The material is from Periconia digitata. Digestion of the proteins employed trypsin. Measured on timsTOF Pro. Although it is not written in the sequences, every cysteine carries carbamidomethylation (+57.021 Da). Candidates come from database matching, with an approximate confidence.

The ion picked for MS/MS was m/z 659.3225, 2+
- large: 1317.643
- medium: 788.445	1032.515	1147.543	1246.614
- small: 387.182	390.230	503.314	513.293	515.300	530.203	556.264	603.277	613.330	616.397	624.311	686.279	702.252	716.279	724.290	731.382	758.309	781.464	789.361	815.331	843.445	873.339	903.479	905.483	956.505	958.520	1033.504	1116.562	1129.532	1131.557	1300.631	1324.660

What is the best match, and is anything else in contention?
1. AVDEDGDILDKK - very high, 99%

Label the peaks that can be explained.
390.230 y3 | 503.314 y4 | 616.397 y5 | 788.445 y7 | 903.479 y8 | 1032.515 y9 | 1147.543 y10 | 1246.614 y11 | 530.203 b5 | 702.252 b7 | 815.331 b8 | 1129.532 y10-H2O | 1317.643 p

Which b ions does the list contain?
b5, b7 and b8.

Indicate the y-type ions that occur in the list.
y3, y4, y5, y7, y8, y9, y10 and y11.

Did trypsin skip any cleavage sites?
1, C-terminal to K11.